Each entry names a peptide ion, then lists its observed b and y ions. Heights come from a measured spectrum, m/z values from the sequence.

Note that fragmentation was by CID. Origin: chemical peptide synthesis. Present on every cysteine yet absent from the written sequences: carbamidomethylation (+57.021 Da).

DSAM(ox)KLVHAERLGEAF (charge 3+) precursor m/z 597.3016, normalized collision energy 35
peak 166.086 1 y1
peak 203.066 3 b2
peak 237.123 8 y2
peak 274.103 3 b3
peak 275.121 1 b5++
peak 331.663 1 b6++
peak 346.690 1 y6++
peak 366.166 1 y3
peak 381.197 2 b7++
peak 411.211 1 y7++
peak 421.139 6 b4
peak 423.187 3 y4
peak 446.730 2 y8++
peak 449.726 16 b8++
peak 485.245 9 b9++
peak 549.234 10 b5
peak 549.766 10 b10++
peak 564.793 16 y10++
peak 621.336 9 y11++
peak 627.817 5 b11++
peak 662.318 9 b6
peak 684.359 8 b12++
peak 685.383 43 y12++
peak 692.373 10 y6
peak 712.869 10 b13++
peak 758.901 44 y13++
peak 761.386 21 b7
peak 777.391 47 b14++
peak 794.419 50 y14++
peak 812.909 100 b15++
peak 821.415 33 y7
peak 837.935 2 y15++
peak 892.452 75 y8
peak 898.445 2 b8
peak 969.482 1 b9
peak 1029.511 12 y9
peak 1098.525 1 b10
peak 1128.580 2 y10
peak 1241.664 1 y11
peak 1254.626 1 b11
peak 1369.759 1 y12

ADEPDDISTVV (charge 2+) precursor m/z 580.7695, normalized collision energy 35
peak 187.071 7 b2
peak 217.155 8 y2
peak 316.114 7 b3
peak 318.202 6 y3
peak 405.234 62 y4
peak 413.167 5 b4
peak 518.318 23 y5
peak 528.194 27 b5
peak 633.345 3 y6
peak 643.221 19 b6
peak 748.372 11 y7
peak 756.305 100 b7
peak 843.337 12 b8
peak 845.425 14 y8
peak 944.384 29 b9
peak 974.468 2 y9
peak 1043.453 38 b10
peak 1089.495 1 y10

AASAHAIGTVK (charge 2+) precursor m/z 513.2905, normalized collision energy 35
peak 147.113 2 y1
peak 219.608 1 b5++
peak 230.114 8 b3
peak 246.181 7 y2
peak 255.127 6 b6++
peak 259.171 1 y5++
peak 294.689 1 y6++
peak 301.151 3 b4
peak 311.669 1 b7++
peak 340.180 1 b8++
peak 347.229 5 y3
peak 363.219 2 y7++
peak 398.737 1 y8++
peak 404.250 31 y4
peak 438.210 34 b5
peak 442.253 1 y9++
peak 477.772 45 y10++
peak 509.247 1 b6
peak 517.334 27 y5
peak 588.372 88 y6
peak 622.331 29 b7
peak 679.352 7 b8
peak 725.430 100 y7
peak 780.400 13 b9
peak 796.468 22 y8
peak 879.468 17 b10
peak 883.500 38 y9
peak 954.537 1 y10

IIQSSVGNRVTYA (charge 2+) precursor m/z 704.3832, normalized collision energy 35
peak 227.175 2 b2
peak 253.118 25 y2
peak 354.166 18 y3
peak 355.234 10 b3
peak 362.193 1 y6++
peak 440.238 1 y8++
peak 442.266 3 b4
peak 453.234 9 y4
peak 478.270 6 b9++
peak 483.754 2 y9++
peak 527.804 5 b10++
peak 529.298 8 b5
peak 578.328 43 b11++
peak 591.299 37 y11++
peak 609.336 10 y5
peak 628.366 14 b6
peak 647.841 3 y12++
peak 659.859 100 b12++
peak 685.388 4 b7
peak 723.378 12 y6
peak 780.400 64 y7
peak 799.431 3 b8
peak 879.468 25 y8
peak 955.532 27 b9
peak 966.500 10 y9
peak 1053.532 20 y10
peak 1054.600 86 b10
peak 1155.648 78 b11
peak 1181.591 9 y11
peak 1294.675 1 y12
peak 1318.711 1 b12

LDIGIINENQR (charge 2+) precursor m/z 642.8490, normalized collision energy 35
peak 229.118 2 b2
peak 303.178 3 y2
peak 342.202 3 b3
peak 387.199 1 y6++
peak 399.224 16 b4
peak 417.220 13 y3
peak 443.741 1 y7++
peak 472.251 2 y8++
peak 512.308 47 b5
peak 528.793 58 y9++
peak 546.263 12 y4
peak 586.307 4 y10++
peak 625.392 41 b6
peak 660.306 57 y5
peak 739.435 6 b7
peak 773.390 100 y6
peak 868.477 8 b8
peak 886.474 11 y7
peak 943.496 31 y8
peak 982.520 2 b9
peak 1056.580 3 y9
peak 1110.579 4 b10
peak 1171.607 1 y10

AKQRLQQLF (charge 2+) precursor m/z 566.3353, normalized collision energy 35
peak 166.086 7 y1
peak 200.139 4 b2
peak 279.170 9 y2
peak 299.195 1 b5++
peak 328.198 2 b3
peak 363.224 7 b6++
peak 407.229 5 y3
peak 427.254 23 b7++
peak 466.769 13 y7++
peak 483.796 100 b8++
peak 484.299 43 b4
peak 530.817 10 y8++
peak 597.383 11 b5
peak 648.372 2 y5
peak 725.442 27 b6
peak 804.473 7 y6
peak 853.500 17 b7
peak 932.531 21 y7
peak 966.584 8 b8

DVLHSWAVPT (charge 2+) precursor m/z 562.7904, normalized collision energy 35
peak 215.103 1 b2
peak 217.118 51 y2
peak 316.187 2 y3
peak 328.187 1 b3
peak 387.224 1 y4
peak 399.201 1 y7++
peak 405.201 1 b7++
peak 454.735 1 b8++
peak 455.743 1 y8++
peak 465.246 1 b4
peak 503.261 10 b9++
peak 505.277 1 y9++
peak 552.278 1 b5
peak 573.303 1 y5
peak 660.335 1 y6
peak 738.357 1 b6
peak 797.394 1 y7
peak 809.394 3 b7
peak 908.462 100 b8
peak 1005.515 1 b9
peak 1009.547 1 y9

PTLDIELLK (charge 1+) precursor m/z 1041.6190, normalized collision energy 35
peak 312.192 2 b3
peak 373.281 5 y3
peak 427.219 76 b4
peak 502.324 15 y4
peak 540.303 25 b5
peak 615.408 43 y5
peak 669.345 52 b6
peak 730.435 12 y6
peak 782.429 100 b7
peak 843.519 10 y7
peak 895.513 55 b8
peak 944.566 4 y8

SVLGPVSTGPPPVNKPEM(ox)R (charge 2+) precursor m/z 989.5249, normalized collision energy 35
peak 300.192 1 b3
peak 322.154 7 y2
peak 357.213 1 b4
peak 451.197 2 y3
peak 454.266 2 b5
peak 542.284 1 y9++
peak 548.250 40 y4
peak 553.334 5 b6
peak 590.811 6 y10++
peak 619.322 4 y11++
peak 640.366 4 b7
peak 669.845 5 y12++
peak 676.345 12 y5
peak 713.361 12 y13++
peak 741.414 5 b8
peak 764.430 1 b16++
peak 790.388 13 y6
peak 798.436 5 b9
peak 811.422 48 y15++
peak 839.933 59 y16++
peak 895.488 4 b10
peak 896.475 64 y17++
peak 992.541 1 b11
peak 1083.562 19 y9
peak 1089.594 2 b12
peak 1180.614 100 y10
peak 1188.662 10 b13
peak 1237.636 61 y11
peak 1302.705 12 b14
peak 1338.683 31 y12
peak 1425.715 31 y13
peak 1430.800 27 b15
peak 1524.784 3 y14
peak 1527.853 3 b16
peak 1621.837 9 y15
peak 1656.896 16 b17
peak 1678.858 5 y16
peak 1791.942 1 y17
peak 1803.931 10 b18

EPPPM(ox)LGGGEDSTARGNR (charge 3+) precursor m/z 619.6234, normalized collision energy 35
peak 175.119 1 y1
peak 227.103 1 b2
peak 251.646 1 y4++
peak 287.164 1 y5++
peak 289.162 1 y2
peak 324.155 1 b3
peak 337.688 1 y6++
peak 346.183 1 y3
peak 381.204 8 y7++
peak 421.208 1 b4
peak 438.718 4 y8++
peak 502.284 1 y4
peak 503.239 2 y9++
peak 531.750 16 y10++
peak 560.260 50 y11++
peak 568.244 2 b5
peak 573.322 1 y5
peak 588.771 86 y12++
peak 645.313 49 y13++
peak 674.369 1 y6
peak 681.328 1 b6
peak 718.831 9 y14++
peak 738.349 1 b7
peak 756.343 1 b15++
peak 761.401 2 y7
peak 767.357 43 y15++
peak 784.854 1 b16++
peak 795.371 1 b8
peak 815.884 100 y16++
peak 852.392 1 b9
peak 864.410 1 y17++
peak 876.428 1 y8
peak 981.435 1 b10
peak 1005.471 1 y9
peak 1062.492 1 y10
peak 1096.462 1 b11
peak 1183.494 1 b12
peak 1289.619 1 y13